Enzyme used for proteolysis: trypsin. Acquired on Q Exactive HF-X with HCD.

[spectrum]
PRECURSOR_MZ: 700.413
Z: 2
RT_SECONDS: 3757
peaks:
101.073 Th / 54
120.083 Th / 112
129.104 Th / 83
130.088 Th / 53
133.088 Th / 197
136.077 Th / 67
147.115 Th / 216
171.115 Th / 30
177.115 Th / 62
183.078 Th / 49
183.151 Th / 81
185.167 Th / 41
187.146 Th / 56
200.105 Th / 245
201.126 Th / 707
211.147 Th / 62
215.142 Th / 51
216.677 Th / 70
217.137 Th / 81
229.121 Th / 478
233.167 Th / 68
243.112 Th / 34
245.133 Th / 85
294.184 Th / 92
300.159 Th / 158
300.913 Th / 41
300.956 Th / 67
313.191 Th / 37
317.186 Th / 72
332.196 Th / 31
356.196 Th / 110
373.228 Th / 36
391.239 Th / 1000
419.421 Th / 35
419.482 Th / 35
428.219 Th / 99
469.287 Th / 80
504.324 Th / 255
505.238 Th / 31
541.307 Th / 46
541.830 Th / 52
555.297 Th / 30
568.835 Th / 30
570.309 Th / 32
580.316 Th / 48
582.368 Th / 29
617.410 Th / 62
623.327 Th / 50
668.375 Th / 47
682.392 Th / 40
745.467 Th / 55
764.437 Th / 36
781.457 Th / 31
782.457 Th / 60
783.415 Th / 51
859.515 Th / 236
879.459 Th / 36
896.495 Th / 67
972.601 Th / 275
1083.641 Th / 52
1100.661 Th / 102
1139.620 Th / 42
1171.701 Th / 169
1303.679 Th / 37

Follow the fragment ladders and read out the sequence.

Converting the precursor at m/z 700.413 (2+) to neutral mass gives 1398.811 Da.

y ions, from the C-terminus, starting at water plus a proton (19.018):
y1 147.115: +128.097 = K
y2 294.184: +147.069 = F
y3 391.239: +97.055 = P
y4 504.324: +113.085 = L/I
y5 617.410: +113.086 = L/I
y6 745.467: +128.057 = Q
y7 859.515: +114.048 = N
y8 972.601: +113.086 = L/I
y9 1100.661: +128.060 = Q
y10 1171.701: +71.040 = A
The last y ion falls 228.12 short of MH+, which corresponds to a gap that fits D + L/I, or E + V (order open)

The b-ion series, read from the N-terminus, with a start of 1.007 (one proton):
b2 229.121: +228.114 = a gap that fits D + L/I, or E + V (order open)
b3 300.159: +71.038 = A
b4 428.219: +128.060 = Q
b5 541.307: +113.088 = L/I
b7 783.415: +242.108 = a gap that fits E + L/I, or N + Q (order open)
b8 896.495: +113.080 = L/I

Combined: (228.114 Da)AQLNQLLPFK. These steps give only the mass of each gap. L is written for L/I.

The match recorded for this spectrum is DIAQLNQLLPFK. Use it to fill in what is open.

DI weighs 228.111, for the gap of 228.114.
Its calculated mass is 1398.787 Da, and the precursor gives 1398.811.

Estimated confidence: 99%
Peaks accounted for: 101.073 [imm(Q)] | 120.083 [imm(F)] | 129.104 [y1-H2O] | 130.088 [y1-NH3] | 147.115 [y1] | 183.151 [internal LP-CO] | 200.105 [internal AQ] | 201.126 [a2] | 211.147 [internal LP] | 217.137 [internal PF-CO] | 229.121 [b2] | 243.112 [internal NQ] | 245.133 [internal PF] | 294.184 [y2] | 300.159 [b3] | 313.191 [internal IAQ] | 356.196 [internal QLN] | 373.228 [y3-H2O] | 391.239 [y3] | 428.219 [b4] | 469.287 [internal LNQL] | 504.324 [y4] | 541.307 [b5] | 617.410 [y5] | 745.467 [y6] | 783.415 [b7] | 859.515 [y7] | 896.495 [b8] | 972.601 [y8] | 1083.641 [y9-NH3] | 1100.661 [y9] | 1171.701 [y10]